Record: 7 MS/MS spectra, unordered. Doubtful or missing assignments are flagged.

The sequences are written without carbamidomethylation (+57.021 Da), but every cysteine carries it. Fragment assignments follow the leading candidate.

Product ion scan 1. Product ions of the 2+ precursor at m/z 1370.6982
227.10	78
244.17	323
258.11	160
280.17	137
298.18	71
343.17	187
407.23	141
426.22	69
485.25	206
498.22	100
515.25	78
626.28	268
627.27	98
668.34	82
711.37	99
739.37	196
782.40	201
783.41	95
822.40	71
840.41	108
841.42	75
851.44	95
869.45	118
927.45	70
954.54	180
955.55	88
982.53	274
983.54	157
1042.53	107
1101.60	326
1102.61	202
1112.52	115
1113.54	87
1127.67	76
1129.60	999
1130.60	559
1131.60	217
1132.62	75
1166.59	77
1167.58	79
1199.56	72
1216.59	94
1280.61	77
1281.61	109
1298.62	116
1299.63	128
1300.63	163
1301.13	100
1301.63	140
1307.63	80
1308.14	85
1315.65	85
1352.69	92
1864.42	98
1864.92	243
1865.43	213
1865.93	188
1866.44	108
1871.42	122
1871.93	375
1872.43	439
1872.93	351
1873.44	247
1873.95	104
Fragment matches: nothing assigned
Likeliest peptide: no confident match

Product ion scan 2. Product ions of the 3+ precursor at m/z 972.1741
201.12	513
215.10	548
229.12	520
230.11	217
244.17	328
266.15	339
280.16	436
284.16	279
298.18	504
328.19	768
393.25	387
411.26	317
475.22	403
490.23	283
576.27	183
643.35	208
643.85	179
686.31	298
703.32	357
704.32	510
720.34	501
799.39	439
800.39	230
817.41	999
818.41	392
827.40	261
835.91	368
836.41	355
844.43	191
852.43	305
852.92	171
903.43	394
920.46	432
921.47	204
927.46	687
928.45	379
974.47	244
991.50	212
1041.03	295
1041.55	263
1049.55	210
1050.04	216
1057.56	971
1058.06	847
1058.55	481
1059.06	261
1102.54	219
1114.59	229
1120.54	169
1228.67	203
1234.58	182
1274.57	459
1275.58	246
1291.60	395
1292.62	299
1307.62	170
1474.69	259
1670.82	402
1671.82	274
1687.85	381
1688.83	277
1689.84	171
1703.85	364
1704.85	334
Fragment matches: nothing assigned
Likeliest peptide: unidentified

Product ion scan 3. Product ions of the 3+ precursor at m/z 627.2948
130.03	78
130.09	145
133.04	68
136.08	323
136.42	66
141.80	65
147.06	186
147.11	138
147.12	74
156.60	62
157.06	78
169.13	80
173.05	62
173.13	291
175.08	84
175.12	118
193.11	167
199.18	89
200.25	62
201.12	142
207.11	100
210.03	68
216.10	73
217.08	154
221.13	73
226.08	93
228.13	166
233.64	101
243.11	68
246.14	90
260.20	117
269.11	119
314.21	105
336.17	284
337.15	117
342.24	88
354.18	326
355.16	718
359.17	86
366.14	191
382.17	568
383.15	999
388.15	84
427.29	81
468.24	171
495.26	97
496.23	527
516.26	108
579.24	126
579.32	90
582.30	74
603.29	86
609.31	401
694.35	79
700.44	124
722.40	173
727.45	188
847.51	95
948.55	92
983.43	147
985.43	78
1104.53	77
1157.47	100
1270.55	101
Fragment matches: nothing assigned
Likeliest peptide: none found

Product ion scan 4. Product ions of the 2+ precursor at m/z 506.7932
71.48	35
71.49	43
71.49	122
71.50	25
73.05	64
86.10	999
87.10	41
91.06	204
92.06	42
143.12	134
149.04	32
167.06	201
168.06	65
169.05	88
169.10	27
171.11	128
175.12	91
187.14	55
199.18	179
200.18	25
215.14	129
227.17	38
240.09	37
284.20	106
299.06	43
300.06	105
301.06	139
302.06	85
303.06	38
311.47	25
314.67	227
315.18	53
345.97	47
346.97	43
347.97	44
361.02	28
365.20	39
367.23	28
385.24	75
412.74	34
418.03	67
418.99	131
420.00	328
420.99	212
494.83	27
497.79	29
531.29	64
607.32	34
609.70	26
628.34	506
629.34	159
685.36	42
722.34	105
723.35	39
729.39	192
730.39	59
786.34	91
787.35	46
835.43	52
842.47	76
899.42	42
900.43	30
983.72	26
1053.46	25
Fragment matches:
mz,ion
175.12,y1 +R
418.03,y3 +DK
628.34,y5 +LP
314.67,y5++
786.34,y7 +AS
899.42,y8 +L
227.17,b2 +(ac)-AL
385.24,b4 +AS
420.00,b8++
367.23,b4-H2O
199.18,a2
497.79,precursor-H2O++
86.10,immonium L/I
629.34,y5 isotope
787.35,y7 isotope
900.43,y8 isotope
Likeliest peptide: (ac)-ALASLPDKR
Reliability: 90%
Matched intensity: 46%

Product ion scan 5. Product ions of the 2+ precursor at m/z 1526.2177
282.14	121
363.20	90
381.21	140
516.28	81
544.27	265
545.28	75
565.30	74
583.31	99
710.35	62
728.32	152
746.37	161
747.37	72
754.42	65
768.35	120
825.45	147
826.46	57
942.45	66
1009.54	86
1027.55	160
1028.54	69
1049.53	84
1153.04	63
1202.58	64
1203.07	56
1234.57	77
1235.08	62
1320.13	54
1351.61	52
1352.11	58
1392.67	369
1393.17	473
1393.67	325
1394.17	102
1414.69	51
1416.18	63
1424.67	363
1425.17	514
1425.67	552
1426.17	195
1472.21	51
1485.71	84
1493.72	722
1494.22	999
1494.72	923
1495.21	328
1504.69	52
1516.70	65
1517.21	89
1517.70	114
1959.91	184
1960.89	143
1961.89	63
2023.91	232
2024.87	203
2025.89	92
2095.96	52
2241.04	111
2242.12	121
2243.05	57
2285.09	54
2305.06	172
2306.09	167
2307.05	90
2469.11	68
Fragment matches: nothing assigned
Likeliest peptide: not identified

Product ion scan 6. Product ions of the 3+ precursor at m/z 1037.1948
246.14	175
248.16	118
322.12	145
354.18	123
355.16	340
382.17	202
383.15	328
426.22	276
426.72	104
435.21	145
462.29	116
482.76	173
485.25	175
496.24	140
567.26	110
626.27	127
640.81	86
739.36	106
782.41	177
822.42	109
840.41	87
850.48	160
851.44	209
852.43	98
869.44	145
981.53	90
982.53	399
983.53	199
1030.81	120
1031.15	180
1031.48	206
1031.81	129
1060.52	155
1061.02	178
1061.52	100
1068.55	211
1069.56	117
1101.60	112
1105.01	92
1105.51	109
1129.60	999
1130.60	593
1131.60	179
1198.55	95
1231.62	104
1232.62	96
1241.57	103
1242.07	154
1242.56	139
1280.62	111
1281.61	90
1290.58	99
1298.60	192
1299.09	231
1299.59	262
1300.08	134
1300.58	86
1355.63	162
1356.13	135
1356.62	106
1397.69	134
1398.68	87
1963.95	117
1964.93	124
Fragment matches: nothing assigned
Likeliest peptide: unknown

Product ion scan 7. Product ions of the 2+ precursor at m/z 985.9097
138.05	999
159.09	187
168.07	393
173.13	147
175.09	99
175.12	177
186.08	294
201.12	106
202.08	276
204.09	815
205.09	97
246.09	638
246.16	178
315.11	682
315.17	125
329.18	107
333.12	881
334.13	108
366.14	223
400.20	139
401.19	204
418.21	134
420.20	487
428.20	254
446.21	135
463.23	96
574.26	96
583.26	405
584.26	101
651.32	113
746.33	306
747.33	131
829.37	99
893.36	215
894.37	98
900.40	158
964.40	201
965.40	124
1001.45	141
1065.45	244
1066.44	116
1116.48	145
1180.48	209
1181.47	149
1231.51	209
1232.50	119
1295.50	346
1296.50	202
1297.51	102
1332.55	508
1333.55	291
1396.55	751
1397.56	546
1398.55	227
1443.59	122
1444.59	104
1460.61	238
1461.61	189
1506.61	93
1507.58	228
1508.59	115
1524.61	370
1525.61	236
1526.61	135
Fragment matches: nothing assigned
Likeliest peptide: unassigned

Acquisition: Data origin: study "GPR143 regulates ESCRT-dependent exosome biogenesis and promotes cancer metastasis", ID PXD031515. The sample was obtained from Homo sapiens. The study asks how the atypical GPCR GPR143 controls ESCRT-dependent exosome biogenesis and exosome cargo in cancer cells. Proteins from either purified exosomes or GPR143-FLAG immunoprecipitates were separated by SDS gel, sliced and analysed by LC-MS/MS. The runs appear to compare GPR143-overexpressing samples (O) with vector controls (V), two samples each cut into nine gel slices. These spectra were measured on Q Exactive. Expect fragment mass errors of up to 0.5 m/z.